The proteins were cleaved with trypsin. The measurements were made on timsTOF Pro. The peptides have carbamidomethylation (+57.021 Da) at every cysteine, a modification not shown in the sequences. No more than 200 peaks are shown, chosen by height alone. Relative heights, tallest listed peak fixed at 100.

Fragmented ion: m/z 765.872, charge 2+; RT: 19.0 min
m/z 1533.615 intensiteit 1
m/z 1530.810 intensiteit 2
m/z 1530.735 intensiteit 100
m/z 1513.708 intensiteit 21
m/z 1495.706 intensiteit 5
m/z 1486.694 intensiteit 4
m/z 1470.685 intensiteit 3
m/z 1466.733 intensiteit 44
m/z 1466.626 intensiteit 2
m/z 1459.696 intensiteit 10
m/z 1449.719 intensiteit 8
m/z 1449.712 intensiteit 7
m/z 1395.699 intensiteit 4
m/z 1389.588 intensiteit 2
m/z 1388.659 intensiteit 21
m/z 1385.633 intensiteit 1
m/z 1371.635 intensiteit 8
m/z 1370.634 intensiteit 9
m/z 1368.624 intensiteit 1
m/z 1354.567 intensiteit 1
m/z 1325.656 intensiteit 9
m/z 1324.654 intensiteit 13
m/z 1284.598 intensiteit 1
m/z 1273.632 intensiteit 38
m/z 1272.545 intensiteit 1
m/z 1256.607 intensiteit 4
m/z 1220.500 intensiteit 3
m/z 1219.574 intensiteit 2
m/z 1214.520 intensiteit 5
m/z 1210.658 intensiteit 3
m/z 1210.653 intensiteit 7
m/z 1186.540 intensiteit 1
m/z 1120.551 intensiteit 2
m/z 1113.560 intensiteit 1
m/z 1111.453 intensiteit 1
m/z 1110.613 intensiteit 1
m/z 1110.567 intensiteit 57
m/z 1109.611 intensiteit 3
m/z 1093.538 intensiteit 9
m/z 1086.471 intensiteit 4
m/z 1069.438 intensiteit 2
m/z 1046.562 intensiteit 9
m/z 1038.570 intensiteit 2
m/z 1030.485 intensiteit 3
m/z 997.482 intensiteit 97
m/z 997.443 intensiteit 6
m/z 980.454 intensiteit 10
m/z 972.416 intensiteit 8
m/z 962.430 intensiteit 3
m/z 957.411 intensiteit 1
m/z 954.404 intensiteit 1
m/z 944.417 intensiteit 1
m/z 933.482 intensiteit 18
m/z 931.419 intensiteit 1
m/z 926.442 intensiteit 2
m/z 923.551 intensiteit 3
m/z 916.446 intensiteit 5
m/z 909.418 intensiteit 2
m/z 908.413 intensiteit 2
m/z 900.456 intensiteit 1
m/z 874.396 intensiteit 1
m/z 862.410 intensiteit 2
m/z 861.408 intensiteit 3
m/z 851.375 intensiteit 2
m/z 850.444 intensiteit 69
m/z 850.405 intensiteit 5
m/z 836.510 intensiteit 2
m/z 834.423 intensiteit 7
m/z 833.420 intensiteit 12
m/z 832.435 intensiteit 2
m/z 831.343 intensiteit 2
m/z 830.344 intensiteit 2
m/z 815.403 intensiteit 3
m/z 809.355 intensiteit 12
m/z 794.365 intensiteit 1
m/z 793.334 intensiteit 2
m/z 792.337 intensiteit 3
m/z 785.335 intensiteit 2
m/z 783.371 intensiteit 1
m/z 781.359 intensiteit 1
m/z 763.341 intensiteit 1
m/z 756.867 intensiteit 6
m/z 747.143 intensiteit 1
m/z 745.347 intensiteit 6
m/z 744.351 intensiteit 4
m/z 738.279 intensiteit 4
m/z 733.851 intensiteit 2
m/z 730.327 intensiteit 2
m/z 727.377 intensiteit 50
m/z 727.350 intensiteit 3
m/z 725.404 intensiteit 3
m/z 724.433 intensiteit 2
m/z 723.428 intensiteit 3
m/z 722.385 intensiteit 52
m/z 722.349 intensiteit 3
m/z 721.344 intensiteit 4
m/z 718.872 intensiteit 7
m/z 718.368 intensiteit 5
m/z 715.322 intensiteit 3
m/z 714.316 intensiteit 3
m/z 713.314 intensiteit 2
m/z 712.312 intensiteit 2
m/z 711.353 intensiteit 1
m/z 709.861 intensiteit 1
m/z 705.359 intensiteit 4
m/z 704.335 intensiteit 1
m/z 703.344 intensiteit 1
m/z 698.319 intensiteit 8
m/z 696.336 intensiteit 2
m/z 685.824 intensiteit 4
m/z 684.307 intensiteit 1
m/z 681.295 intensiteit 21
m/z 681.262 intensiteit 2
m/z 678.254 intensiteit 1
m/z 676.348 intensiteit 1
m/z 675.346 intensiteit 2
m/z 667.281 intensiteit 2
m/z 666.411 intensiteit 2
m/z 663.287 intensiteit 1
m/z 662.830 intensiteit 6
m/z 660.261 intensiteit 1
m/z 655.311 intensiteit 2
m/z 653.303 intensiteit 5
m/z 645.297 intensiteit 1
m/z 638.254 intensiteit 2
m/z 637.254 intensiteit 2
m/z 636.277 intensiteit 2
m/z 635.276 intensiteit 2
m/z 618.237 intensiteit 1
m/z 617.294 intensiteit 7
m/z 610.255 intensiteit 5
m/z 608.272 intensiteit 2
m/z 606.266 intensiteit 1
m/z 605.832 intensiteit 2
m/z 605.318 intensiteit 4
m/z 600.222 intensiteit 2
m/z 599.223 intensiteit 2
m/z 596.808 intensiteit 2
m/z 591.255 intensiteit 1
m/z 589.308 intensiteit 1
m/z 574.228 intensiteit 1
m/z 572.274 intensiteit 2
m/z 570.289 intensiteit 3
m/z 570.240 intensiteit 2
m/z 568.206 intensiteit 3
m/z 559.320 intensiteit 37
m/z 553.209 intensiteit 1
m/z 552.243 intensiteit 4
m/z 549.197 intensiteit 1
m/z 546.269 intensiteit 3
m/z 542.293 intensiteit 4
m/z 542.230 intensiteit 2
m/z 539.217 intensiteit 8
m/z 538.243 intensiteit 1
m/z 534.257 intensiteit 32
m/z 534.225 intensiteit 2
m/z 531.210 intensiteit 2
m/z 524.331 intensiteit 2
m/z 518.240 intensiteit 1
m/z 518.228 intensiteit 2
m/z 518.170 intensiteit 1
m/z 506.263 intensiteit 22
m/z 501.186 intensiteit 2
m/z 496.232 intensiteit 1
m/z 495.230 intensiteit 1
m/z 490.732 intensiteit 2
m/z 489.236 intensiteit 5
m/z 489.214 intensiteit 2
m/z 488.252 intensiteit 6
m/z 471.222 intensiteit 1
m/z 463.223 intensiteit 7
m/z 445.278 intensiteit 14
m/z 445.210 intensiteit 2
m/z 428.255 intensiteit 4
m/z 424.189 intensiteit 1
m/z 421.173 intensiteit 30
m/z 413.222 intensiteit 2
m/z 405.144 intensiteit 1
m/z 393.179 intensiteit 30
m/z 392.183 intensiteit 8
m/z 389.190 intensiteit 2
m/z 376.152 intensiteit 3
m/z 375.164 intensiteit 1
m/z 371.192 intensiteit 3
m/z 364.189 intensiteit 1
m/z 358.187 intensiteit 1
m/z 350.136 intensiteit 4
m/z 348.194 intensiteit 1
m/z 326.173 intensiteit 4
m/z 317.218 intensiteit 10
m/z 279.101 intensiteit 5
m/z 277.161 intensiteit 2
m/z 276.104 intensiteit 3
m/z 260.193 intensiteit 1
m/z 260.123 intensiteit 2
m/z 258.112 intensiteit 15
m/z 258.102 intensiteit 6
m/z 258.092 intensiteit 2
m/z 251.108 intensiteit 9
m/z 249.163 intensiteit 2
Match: AADYLM[+15.9949]QYNQGIK - 0.99
Calculated monoisotopic mass: 1529.7184 Da; Cleavages seen: 10 of 12; Measured neutral mass: 1529.729 Da; Stretches of unproven order: G11-K13
Peaks accounted for:
ion	m/z
b_3+	258.11
int M[+15.9949]Q	276.10
int DY	279.10
y_3+	317.22
int ADY	350.14
int LM[+15.9949]Q	389.19
int DYL	392.18
a_4+	393.18
b_4+	421.17
int YLM[+15.9949]	424.19
y_4-NH3+	428.26
y_4+	445.28
int ADYL	463.22
y_8-NH3++	490.73
a_5+	506.26
b_5+	534.26
int DYLM[+15.9949]	539.22
y_5-NH3+	542.29
int M[+15.9949]QYN	553.21
y_5+	559.32
b_6-CH4SO+	617.29
a_6+	653.30
b_6-H2O+	663.29
b_6+	681.30
y_11-H2O++	685.82
y_6-NH3+	705.36
y_12-H2O++	721.34
y_6+	722.39
parent-H2O++	756.87
a_7+	781.36
b_7-NH3+	792.34
b_7-NH3+ 13C	793.33
b_7+	809.36
y_7-NH3+	833.42
y_7-NH3+ 13C	834.42
y_7+	850.44
b_8-CH4SO+	908.41
b_8-CH4SO+ 13C	909.42
y_8-CH4SO+	933.48
a_8+	944.42
b_8-H2O+	954.40
b_8+	972.42
y_8-NH3+	980.45
y_8+	997.48
y_9-CH4SO+	1046.56
b_9-NH3+	1069.44
b_9+	1086.47
y_9-NH3+	1093.54
y_9+	1110.57
b_10+	1214.52
y_10-NH3+	1256.61
y_10+	1273.63
y_11-CH4SO+	1324.65
y_11-CH4SO+ 13C	1325.66
y_11-H2O+	1370.63
y_11-H2O+ 13C	1371.64
y_11+	1388.66
y_12-CH4SO+	1395.70
y_12+	1459.70
parent+	1530.74